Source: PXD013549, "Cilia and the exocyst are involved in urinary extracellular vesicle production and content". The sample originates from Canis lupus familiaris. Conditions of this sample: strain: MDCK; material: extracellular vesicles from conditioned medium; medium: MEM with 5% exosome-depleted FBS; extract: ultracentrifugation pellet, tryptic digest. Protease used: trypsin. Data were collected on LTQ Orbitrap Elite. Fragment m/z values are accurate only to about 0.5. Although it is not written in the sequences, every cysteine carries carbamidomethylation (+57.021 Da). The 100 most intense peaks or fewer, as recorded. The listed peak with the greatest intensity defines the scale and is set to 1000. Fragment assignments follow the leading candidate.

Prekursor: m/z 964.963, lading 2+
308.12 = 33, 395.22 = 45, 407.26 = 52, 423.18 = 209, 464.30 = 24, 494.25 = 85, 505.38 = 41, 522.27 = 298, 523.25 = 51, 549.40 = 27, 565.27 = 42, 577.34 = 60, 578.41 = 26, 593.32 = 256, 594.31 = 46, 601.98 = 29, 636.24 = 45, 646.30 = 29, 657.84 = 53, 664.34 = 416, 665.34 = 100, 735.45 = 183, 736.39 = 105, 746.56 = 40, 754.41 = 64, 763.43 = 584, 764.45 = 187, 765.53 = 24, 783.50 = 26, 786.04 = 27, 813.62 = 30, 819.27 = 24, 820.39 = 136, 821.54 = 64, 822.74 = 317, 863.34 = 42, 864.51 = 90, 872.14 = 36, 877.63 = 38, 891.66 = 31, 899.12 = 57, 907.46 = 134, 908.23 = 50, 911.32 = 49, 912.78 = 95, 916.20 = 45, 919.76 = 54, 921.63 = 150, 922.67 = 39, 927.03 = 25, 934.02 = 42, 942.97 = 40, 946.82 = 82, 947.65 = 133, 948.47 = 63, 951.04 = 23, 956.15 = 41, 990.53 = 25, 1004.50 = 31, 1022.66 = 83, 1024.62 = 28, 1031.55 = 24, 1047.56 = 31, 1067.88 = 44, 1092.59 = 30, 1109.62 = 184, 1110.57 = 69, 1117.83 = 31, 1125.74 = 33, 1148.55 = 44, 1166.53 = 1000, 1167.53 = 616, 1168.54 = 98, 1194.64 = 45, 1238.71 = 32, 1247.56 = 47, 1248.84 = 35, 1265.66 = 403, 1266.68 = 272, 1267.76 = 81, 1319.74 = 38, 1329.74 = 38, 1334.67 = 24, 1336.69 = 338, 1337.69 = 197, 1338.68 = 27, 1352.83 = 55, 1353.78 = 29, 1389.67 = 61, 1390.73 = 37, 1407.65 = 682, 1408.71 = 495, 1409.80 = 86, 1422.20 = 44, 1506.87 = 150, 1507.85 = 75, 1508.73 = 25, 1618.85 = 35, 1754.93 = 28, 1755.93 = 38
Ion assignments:
577.34,y4
864.51,y7 +EAS
1022.66,y9 +TG
1109.62,y10 +S
1166.53,y11 +G
1336.69,y13 +AV
1407.65,y14 +A
1506.87,y15 +V
822.74,y16++ +H
423.18,b4
522.27,b5 +V
593.32,b6 +A
763.43,b8 +AV
820.39,b9 +G
907.46,b10 +S
1194.64,b13 +TGE
1754.93,b18
1004.50,y9-H2O
1148.55,y11-H2O
1389.67,y14-H2O
990.53,b11-H2O
1047.56,b12-H2O
1334.67,b15-H2O
395.22,a4
494.25,a5
565.27,a6
664.34,y5 or b7
735.45,y6 or a8
1265.66,y12 or b14
523.25,b5 13C
578.41,y4 13C
594.31,b6 13C
764.45,b8 13C
821.54,b9 13C
1110.57,y10 13C
1167.53,y11 13C
1337.69,y13 13C
1408.71,y14 13C
1507.85,y15 13C
Matches:
1) DAVHVAAVGSTGEASSWER, 0.99
Formula: C81H125N25O30
Monoisotopic mass: 1927.9024 Da
Matched intensity: 71%
Bonds covered: 11 of 18
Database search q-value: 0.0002
Protein: Small integral membrane protein 1 (SMIM1, A0A8C0QL13)
Protein's organism: Canis lupus
Neutral mass: 1927.911 Da
Stretches of unproven order: D1-V3, A7-V8, T11-G12, A14-S15, S16-E18